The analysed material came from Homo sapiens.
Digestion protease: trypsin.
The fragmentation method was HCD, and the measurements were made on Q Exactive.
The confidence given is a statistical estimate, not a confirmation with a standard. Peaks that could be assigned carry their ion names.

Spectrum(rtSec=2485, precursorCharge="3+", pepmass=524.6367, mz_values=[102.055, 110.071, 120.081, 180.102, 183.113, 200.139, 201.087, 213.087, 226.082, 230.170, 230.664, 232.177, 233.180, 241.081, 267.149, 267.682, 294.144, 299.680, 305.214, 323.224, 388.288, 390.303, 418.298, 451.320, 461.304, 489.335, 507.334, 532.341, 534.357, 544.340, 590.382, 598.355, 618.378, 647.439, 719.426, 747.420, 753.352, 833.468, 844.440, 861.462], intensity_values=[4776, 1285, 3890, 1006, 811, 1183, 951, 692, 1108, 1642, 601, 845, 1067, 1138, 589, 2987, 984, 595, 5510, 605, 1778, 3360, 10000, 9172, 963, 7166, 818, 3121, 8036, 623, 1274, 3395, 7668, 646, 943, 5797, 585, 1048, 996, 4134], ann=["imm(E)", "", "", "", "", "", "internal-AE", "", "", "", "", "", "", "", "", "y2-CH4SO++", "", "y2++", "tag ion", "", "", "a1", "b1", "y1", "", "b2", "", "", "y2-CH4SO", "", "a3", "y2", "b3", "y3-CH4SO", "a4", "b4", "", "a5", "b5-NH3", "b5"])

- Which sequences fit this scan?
  (tmtpro)-IAEENIM(ox)K(tmtpro)
How sure: 0.99

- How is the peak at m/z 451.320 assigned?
  m/z: 451.320 | Ion: y1 | Description: the last residue (K), charge 1+

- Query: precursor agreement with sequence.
  Calculation gives m/z 524.6368, hence an error of -0.2 ppm.

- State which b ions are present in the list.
  b1, b2, b3, b4 and b5.